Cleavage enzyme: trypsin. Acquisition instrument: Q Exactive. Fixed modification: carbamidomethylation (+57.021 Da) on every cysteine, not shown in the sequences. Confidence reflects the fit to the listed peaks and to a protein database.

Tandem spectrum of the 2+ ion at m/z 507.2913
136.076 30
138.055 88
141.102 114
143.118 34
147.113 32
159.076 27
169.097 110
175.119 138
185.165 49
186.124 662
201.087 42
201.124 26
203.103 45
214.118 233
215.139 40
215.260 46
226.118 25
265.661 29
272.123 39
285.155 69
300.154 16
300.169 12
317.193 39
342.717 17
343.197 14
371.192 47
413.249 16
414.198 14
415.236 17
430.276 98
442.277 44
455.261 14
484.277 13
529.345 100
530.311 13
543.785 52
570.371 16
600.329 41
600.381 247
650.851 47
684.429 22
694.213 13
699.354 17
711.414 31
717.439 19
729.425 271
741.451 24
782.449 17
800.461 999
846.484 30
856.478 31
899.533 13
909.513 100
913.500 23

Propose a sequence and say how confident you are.
NVAEAVIAAR [99%]

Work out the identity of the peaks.
175.119: y1, 186.124: a2, 201.087: int AE, 214.118: b2, 272.123: int AEA, 285.155: b3, 300.154: int VAE, 300.169: y3-NH3, 317.193: y3, 371.192: int VAEA, 413.249: y4-NH3, 414.198: b4, 430.276: y4, 529.345: y5, 600.381: y6, 711.414: y7-H2O, 729.425: y7, 782.449: y8-H2O, 800.461: y8, 899.533: y9
Likely interfering peptide: TGDGPLEVVK [z=2] - 147.113: y1, 159.076: b2, 684.429: y6, 741.451: y7, 856.478: y8, 913.500: y9